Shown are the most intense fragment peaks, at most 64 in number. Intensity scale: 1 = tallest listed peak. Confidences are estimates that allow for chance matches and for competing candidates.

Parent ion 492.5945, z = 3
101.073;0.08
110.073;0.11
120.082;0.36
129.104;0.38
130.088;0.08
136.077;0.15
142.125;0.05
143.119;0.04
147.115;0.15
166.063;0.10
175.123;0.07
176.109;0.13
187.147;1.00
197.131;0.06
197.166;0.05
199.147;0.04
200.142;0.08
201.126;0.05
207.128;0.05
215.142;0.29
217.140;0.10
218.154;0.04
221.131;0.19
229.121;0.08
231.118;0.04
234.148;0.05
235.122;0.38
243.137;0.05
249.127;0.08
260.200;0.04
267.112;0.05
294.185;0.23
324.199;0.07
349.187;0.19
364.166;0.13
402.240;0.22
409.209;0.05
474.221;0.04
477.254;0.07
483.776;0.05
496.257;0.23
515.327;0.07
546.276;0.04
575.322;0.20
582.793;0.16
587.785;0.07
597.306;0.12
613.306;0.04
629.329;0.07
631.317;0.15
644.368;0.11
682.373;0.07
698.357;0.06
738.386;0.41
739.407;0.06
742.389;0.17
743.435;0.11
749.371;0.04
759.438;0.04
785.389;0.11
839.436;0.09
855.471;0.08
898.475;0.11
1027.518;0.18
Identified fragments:
y1 +R: 175.123
y3 +SS: 349.187
y4 +F: 496.257
y5 +T: 597.306
y6 +T: 698.357
y7 +S: 785.389
y8 +I: 898.475
y9 +E: 1027.518
y10²⁺ +H: 582.793
y11²⁺ +P: 631.317
b2 +TI: 215.142
b2-H2O: 197.131
b3-H2O: 294.185
a2: 187.147
p²⁺: 738.386
IS internal: 201.126
PH-CO internal: 207.128
TF-CO internal: 221.131
PH internal: 235.122
EI internal: 243.137
TF internal: 249.127
HE internal: 267.112
PHE internal: 364.166
IPHE internal: 477.254
imm H: 110.073
imm F: 120.082
Proposed peptide: TIPHEISTTFSSR [confident]
Mods: none
Molecular formula: C64H102N18O22
Monoisotopic mass: 1474.7416 Da
Precursor error: +13.6 ppm
Intensity explained: 59%
Bonds covered: 10 of 12
Measured neutral mass: 1474.762 Da
Residues the ladder does not order: T1-I2

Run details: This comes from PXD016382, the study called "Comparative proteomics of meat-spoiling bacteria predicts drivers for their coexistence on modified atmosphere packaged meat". Conditions of this sample: material: bacterial cells; medium: meat simulation medium; time: exponential growth phase. For digestion, trypsin was used. Mass spectrometer: Q Exactive HF-X. Fragmentation method: HCD.